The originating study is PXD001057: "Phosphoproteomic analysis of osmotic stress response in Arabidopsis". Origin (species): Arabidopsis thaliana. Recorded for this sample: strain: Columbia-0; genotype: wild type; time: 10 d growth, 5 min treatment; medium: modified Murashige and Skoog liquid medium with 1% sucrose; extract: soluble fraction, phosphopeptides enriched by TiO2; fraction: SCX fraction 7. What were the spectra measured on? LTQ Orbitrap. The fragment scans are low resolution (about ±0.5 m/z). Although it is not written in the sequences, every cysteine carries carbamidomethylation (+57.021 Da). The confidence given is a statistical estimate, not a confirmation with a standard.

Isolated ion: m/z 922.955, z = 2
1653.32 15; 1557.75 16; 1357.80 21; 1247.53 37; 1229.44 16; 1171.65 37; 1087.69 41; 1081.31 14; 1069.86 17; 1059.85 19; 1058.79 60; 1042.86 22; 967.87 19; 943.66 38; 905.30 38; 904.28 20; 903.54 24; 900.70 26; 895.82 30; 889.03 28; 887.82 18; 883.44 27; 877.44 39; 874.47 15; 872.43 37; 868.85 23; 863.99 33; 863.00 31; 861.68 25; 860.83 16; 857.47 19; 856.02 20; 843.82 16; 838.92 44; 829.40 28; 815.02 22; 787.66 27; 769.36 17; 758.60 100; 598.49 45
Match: none found
Precursor neutral mass: 1843.895 Da